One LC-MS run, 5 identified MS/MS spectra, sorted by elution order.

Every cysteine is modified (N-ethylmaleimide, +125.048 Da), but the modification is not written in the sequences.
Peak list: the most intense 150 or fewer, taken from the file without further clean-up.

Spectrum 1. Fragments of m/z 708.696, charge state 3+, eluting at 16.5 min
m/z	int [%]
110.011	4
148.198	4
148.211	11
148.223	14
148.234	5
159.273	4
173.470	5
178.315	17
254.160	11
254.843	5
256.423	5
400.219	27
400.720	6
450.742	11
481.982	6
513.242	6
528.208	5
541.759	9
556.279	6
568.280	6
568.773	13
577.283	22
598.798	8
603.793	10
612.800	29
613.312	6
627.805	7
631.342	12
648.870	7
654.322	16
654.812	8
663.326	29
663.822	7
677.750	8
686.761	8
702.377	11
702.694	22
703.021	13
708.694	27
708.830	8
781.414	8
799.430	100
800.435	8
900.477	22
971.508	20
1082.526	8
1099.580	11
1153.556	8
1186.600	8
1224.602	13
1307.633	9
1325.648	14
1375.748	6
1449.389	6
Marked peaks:
631.34,y7
702.38,y8 +A
799.43,y9 +P
400.22,y9 2+
900.48,y10 +T
450.74,y10 2+
971.51,y11 +A
1099.58,y13 +GA
1186.60,y14 +S
254.16,b2 +RP
1082.53,b10
541.76,b10 2+
1153.56,b11 +A
577.28,b11 2+
1224.60,b12 +A
612.80,b12 2+
1325.65,b13 +T
663.33,b13 2+
781.41,y9-H2O
568.28,b11-H2O 2+
568.77,b11-NH3 2+
603.79,b12-H2O 2+
1307.63,b13-H2O
654.32,b13-H2O 2+
654.81,b13-NH3 2+
702.69,precursor-H2O 3+
708.69,precursor 3+
400.72,y9 2+ M+1
663.82,b13 2+ M+1
800.44,y9 M+1
Sequence: RPKPEENSSGAATPATAGSAPK (confidence 0.90)
Calculated mass: 2123.0607 Da; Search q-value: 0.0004

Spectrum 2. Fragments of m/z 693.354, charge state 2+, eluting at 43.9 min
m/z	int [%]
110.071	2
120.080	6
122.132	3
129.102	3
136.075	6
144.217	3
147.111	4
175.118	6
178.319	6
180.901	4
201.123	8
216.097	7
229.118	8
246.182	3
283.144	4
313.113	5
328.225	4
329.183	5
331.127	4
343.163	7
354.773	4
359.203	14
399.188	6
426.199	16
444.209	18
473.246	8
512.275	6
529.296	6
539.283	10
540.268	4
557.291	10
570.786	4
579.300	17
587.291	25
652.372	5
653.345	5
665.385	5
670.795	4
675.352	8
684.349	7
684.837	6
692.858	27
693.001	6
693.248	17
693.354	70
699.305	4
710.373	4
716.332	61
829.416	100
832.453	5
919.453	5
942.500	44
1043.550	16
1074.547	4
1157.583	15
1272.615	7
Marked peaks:
175.12,y1 +R
359.20,y3 +PS
473.25,y4 +N
587.29,y5 +N
716.33,y6 +E
829.42,y7 +L
942.50,y8 +L
1043.55,y9 +T
1157.58,y10 +N
579.30,y10 2+
1272.62,y11 +D
229.12,b2 +LD
343.16,b3 +N
444.21,b4 +T
557.29,b5 +L
699.31,y6-NH3
570.79,y10-NH3 2+
426.20,b4-H2O
539.28,b5-H2O
540.27,b5-NH3
652.37,b6-H2O
653.35,b6-NH3
201.12,a2
529.30,a5
684.35,precursor-H2O 2+
684.84,precursor-NH3 2+
693.35,precursor 2+
216.10,int. NT
313.11,int. DNT-H2O
328.23,int. TLL
329.18,int. NTL
331.13,int. DNT
Sequence: LDNTLLENNPSR (confidence 0.99)
Calculated mass: 1384.6947 Da; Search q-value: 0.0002

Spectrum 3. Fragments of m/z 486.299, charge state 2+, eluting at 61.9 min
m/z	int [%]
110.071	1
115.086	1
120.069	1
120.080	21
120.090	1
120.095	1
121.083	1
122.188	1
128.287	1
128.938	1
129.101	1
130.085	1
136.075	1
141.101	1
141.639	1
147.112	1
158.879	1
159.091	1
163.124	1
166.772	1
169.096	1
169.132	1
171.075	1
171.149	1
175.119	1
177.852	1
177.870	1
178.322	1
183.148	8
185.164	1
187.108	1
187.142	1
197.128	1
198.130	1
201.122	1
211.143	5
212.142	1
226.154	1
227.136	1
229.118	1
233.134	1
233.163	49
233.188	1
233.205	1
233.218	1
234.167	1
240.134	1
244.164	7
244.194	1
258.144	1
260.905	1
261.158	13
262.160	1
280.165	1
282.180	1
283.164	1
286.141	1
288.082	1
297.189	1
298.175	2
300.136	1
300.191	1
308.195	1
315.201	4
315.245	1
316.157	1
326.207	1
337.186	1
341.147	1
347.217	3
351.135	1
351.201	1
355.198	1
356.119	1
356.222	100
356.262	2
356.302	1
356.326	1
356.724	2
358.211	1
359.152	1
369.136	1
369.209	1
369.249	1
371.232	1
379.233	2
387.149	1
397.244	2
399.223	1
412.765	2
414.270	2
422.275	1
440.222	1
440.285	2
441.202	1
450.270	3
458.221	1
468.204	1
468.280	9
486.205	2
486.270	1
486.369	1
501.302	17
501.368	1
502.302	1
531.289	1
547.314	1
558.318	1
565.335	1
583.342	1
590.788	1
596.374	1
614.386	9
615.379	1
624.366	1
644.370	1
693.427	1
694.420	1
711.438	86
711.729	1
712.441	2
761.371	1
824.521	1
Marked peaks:
147.11,y1 +K
244.16,y2 +P
315.20,y3 +A
414.27,y4 +V
501.30,y5 +S
614.39,y6 +L
711.44,y7 +P
356.22,y7 2+
824.52,y8 +L
412.77,y8 2+
261.16,b2 +FL
358.21,b3 +P
129.10,y1-H2O
130.09,y1-NH3
226.15,y2-H2O
227.14,y2-NH3
297.19,y3-H2O
298.18,y3-NH3
397.24,y4-NH3
596.37,y6-H2O
693.43,y7-H2O
347.22,y7-H2O 2+
233.16,a2
141.10,int. AP-CO
169.10,int. AP
183.15,int. LP-CO
187.11,int. SV
201.12,int. LS
211.14,int. LP
240.13,int. SVA-H2O
258.14,int. SVA
282.18,int. LSV-H2O
300.19,int. LSV
355.20,int. SVAP
468.28,int. PLSVA
565.34,int. PLSVAP
120.08,F immonium
121.08,F immonium M+1
262.16,b2 M+1
502.30,y5 M+1
712.44,y7 M+1
Sequence: FLPLSVAPK (confidence 0.99)
Calculated mass: 970.5852 Da; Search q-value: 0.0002

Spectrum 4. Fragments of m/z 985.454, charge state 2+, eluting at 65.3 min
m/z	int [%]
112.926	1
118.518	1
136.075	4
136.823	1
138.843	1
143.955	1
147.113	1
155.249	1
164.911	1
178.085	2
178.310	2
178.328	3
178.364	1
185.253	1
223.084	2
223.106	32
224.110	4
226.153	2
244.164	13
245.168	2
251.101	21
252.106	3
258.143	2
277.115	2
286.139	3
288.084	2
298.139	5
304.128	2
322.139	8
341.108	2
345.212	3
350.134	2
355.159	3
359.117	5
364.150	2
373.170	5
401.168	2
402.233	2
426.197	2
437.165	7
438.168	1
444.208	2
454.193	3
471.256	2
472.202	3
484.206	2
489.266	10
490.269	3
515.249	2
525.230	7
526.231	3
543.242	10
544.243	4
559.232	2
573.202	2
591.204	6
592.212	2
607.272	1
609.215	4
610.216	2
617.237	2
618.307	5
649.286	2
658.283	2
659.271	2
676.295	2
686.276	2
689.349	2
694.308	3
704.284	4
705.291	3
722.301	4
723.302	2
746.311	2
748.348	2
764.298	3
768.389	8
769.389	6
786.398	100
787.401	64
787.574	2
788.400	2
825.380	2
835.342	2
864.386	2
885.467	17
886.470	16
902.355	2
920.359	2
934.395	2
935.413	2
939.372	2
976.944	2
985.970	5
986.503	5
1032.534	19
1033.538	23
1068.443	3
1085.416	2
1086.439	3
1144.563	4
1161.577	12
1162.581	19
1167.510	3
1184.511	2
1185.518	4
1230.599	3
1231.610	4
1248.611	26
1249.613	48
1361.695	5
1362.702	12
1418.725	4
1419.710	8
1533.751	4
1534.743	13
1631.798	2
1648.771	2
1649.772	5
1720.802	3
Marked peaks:
147.11,y1 +K
244.16,y2 +P
345.21,y3 +T
402.23,y4 +G
489.27,y5 +S
618.31,y6 +E
689.35,y7 +A
786.40,y8 +P
885.47,y9 +V
1032.53,y10 +F
1161.58,y11 +E
1248.61,y12 +S
1361.70,y13 +L
1418.73,y14 +G
1533.75,y15 +D
1648.77,y16 +D
251.10,b2 +SY
322.14,b3 +A
437.17,b4 +D
609.22,b6 +DG
722.30,b7 +L
1184.51,b11
226.15,y2-H2O
471.26,y5-H2O
768.39,y8-H2O
1144.56,y11-NH3
1230.60,y12-H2O
304.13,b3-H2O
591.20,b6-H2O
704.28,b7-H2O
920.36,b9-H2O
223.11,a2
694.31,a7
976.94,precursor-NH3 2+
258.14,int. GLS
286.14,int. DGL
288.08,int. DDG
298.14,int. PAE
350.13,int. YAD
359.12,int. ADDG
364.15,int. SEF
373.17,int. DGLS
401.17,int. DDGL
543.24,int. PAESGT
136.08,Y immonium
224.11,a2 M+1
245.17,y2 M+1
252.11,b2 M+1
438.17,b4 M+1
490.27,y5 M+1
544.24,int. PAESGT M+1
592.21,b6-H2O M+1
610.22,b6 M+1
705.29,b7-H2O M+1
723.30,b7 M+1
769.39,y8-H2O M+1
787.40,y8 M+1
788.40,y8 M+2
886.47,y9 M+1
1033.54,y10 M+1
1231.61,y12-H2O M+1
Sequence: SYADDGLSEFVPAESGTPK (confidence 0.99)
Calculated mass: 1968.8953 Da; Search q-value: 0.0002

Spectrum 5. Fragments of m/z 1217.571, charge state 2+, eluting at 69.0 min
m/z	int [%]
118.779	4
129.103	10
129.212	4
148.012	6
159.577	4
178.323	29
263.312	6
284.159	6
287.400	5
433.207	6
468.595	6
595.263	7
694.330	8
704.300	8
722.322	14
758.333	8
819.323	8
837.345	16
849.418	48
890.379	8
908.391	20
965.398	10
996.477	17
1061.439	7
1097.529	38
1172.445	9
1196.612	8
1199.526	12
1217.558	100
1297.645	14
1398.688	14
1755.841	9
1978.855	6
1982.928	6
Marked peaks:
849.42,y7
996.48,y8 +F
1097.53,y9 +T
1196.61,y10 +V
1297.65,y11 +T
1398.69,y12 +T
1755.84,y15 +DNQ
908.39,b8
433.21,b4-H2O
890.38,b8-H2O
Sequence: TFTTVEDNQTTVTFPVYEGER (confidence 0.90)
Calculated mass: 2433.1336 Da; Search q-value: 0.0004

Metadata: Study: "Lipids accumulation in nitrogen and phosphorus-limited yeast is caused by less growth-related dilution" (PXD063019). Species in the dataset: Yarrowia lipolytica and Rhodotorula toruloides. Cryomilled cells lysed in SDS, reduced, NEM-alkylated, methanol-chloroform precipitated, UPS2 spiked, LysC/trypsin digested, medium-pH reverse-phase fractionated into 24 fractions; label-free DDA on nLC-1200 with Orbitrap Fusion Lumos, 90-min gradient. Sample conditions: strain: IFO0880; material: cells; method: label-free data-dependent acquisition, Orbitrap Fusion Lumos. The peptides result from digestion with trypsin. Spectra were acquired by HCD fragmentation.